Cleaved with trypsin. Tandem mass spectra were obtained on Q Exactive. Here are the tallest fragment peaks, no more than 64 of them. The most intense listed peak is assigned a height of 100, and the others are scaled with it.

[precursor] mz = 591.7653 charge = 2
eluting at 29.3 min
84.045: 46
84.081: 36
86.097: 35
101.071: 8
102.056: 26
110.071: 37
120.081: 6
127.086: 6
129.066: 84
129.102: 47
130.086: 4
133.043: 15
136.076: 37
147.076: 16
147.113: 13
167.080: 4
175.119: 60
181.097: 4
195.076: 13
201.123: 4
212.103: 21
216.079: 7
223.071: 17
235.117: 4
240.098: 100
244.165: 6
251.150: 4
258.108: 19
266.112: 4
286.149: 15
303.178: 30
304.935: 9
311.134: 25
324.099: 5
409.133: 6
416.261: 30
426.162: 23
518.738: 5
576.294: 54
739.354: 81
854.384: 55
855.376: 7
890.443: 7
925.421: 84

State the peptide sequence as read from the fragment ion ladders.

The precursor's neutral mass is 1181.516 Da, given m/z 591.7653 and charge 2+.

y series, C-terminal residue first, counted from water plus a proton (19.018):
y1 175.119: +156.101 = R
y2 303.178: +128.059 = Q
y3 416.261: +113.083 = L/I
y4 576.294: +160.033 = C(+57.02)
y5 739.354: +163.060 = Y
y6 854.384: +115.030 = D
y7 925.421: +71.037 = A
How far from the last y ion to MH+? 257.10 = a gap that fits A + W, or C(+57.02) + P, or E + Q (order open)

That gives [257.10]ADYC[+57.0215]LQR; these steps do not settle the rest. L is written for L/I.

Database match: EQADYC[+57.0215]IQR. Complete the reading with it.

257.10 = EQ (calculated 257.101)
The whole peptide comes to 1181.514 Da, against 1181.516 measured.

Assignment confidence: 0.99
Ion assignments: Imm-E-H2O (84.045); Imm-L/I (86.097); Imm-Q (101.071); a1 (102.056); Imm-C(cam) (133.043); Imm-Y (136.076); y1 (175.119); b2-H2O (240.098); b2 (258.108); y2-NH3 (286.149); y2 (303.178); b3-H2O (311.134); int. YC[+57.0215] (324.099); y3 (416.261); b4-H2O (426.162); y4 (576.294); y5 (739.354); y6 (854.384); y7 (925.421)